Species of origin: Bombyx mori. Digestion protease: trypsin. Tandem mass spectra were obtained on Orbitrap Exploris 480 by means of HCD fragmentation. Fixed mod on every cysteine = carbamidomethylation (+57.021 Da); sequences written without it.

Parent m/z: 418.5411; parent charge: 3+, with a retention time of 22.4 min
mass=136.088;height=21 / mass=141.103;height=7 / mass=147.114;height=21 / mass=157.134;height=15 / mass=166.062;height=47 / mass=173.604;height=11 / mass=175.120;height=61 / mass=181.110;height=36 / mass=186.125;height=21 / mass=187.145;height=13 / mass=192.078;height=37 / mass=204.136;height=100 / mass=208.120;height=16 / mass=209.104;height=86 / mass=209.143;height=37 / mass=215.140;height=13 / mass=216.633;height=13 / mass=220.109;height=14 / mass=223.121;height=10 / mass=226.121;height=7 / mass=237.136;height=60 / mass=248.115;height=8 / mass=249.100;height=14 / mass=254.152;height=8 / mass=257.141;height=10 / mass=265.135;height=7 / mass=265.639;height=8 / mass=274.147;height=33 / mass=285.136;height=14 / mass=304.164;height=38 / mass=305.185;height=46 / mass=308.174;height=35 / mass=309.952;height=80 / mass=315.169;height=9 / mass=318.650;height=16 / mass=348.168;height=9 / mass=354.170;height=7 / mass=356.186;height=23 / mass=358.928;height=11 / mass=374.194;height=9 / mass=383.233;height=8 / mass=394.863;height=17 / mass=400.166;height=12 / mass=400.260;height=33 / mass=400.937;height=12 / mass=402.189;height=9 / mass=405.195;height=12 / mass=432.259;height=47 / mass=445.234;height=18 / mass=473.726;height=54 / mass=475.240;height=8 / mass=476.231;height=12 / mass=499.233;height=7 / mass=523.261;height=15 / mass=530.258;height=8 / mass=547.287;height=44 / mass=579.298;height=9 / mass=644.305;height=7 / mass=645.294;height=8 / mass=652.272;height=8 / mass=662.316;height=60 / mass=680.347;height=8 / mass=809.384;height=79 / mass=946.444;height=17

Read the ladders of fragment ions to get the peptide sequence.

The precursor ion at m/z 418.5411 carries charge 3+, so its neutral mass is 1252.601 Da.

y series, C-terminal residue first, counted from water plus a proton (19.018):
y1 175.120: +156.102 = R
y2 304.164: +129.044 = E
y3 432.259: +128.095 = K
y4 547.287: +115.028 = D
y5 662.316: +115.029 = D
y6 809.384: +147.068 = F
y7 946.444: +137.060 = H
Last y ion to MH+: 307.16 = unidentified residues

The b ladder begins at 1.007 (a proton) and is read from the N-terminus:
b2 209.104: +208.097 = a gap that fits A + H (order open)
b3 308.174: +99.070 = V
b4 445.234: +137.060 = H

What the steps support is [gap 208.097]VHFDDKER; they leave the rest open.

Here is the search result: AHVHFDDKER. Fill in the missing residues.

208.097 Da is AH, whose residues add up to 208.096.
Calculated mass 1252.595 Da; observed 1252.601 Da.

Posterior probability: 0.99
Fragment ions: 175.120 y1, 181.110 a2, 208.120 y3-17(2+), 209.104 b2, 209.143 internal-HV-28, 216.633 y3(2+), 223.121 b4(2+), 237.136 internal-HV, 257.141 internal-HF-28, 274.147 y4(2+), 285.136 internal-HF, 304.164 y2, 308.174 b3, 354.170 b6(2+), 374.194 internal-HVH, 394.863 y9(3+), 400.166 internal-HFD, 405.195 y6(2+), 432.259 y3, 445.234 b4, 473.726 y7(2+), 499.233 internal-VHFD, 523.261 y8(2+), 530.258 y4-17, 547.287 y4, 644.305 y5-18, 645.294 y5-17, 662.316 y5, 809.384 y6, 946.444 y7